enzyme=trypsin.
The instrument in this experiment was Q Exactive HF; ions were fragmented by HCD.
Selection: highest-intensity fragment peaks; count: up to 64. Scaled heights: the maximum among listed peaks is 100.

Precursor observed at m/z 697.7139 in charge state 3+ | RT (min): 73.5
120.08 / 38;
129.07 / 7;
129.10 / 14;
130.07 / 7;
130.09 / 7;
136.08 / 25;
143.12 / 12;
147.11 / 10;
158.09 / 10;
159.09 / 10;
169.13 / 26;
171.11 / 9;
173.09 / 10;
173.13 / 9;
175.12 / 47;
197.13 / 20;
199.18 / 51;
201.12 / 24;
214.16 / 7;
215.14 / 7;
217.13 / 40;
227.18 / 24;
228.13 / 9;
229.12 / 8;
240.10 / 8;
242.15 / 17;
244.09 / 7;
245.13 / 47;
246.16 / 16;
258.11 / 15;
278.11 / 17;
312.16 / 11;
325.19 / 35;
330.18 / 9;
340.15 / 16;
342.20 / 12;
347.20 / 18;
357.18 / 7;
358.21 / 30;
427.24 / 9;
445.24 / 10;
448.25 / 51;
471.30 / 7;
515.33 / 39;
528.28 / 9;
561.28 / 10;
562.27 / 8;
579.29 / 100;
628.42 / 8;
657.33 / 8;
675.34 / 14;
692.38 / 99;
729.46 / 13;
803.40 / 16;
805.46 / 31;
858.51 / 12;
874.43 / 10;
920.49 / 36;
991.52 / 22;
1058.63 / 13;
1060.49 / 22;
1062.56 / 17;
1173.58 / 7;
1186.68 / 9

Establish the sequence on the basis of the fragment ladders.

The precursor is at m/z 697.7139, its charge is 3+, and its neutral mass is 2090.120 Da.

Beginning at water plus a proton (19.018), read the y ions from the C-terminus:
y1 175.12: +156.10 = R
y2 246.16: +71.04 = A
y3 347.20: +101.04 = T
y4 448.25: +101.05 = T
y5 579.29: +131.04 = M
y6 692.38: +113.09 = L/I
y7 805.46: +113.08 = L/I
y8 920.49: +115.03 = D
y9 991.52: +71.03 = A
y10 1062.56: +71.04 = A
From the last y ion up to MH+: 1028.57 = a gap that this step does not resolve

We read the b series from the N-terminus, starting from a proton (1.007):
b2 227.18: +226.17 = a gap consistent with L/I + L/I
b4 471.30: +244.12 = a gap that could be F + P, or L/I + M

Given the precursor mass, the b ion at 471.30 and the y ion at 1062.56 break bonds that are 558.27 apart: a gap that this step does not resolve

The steps fix (226.17 Da)(244.12 Da)(558.27 Da)AADLLMTTAR, where a mass stands for residues that they leave open. Read L as L or I.

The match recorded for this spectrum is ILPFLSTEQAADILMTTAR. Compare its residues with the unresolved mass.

226.17: IL, 226.168 by calculation
244.12: PF, 244.121 by calculation
558.27: LSTEQ, 558.265 by calculation
Peptide mass: 2090.108 Da (calculated).

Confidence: 0.99
Fragment annotation: 120.08 -> imm F; 158.09 -> y1-NH3; 173.09 -> internal TA; 173.13 -> internal LS-CO; 175.12 -> y1; 199.18 -> a2; 201.12 -> internal LS; 217.13 -> internal PF-CO; 227.18 -> b2; 229.12 -> internal DI; 240.10 -> internal EQ-H2O; 245.13 -> internal PF; 246.16 -> y2; 258.11 -> internal EQ; 330.18 -> y3-NH3; 342.20 -> internal DIL; 347.20 -> y3; 358.21 -> internal LPF; 445.24 -> internal PFLS; 448.25 -> y4; 471.30 -> b4; 561.28 -> y5-H2O; 562.27 -> y5-NH3; 579.29 -> y5; 675.34 -> internal PFLSTE; 692.38 -> y6; 805.46 -> y7; 920.49 -> y8; 991.52 -> y9; 1062.56 -> y10; 1173.58 -> y11-NH3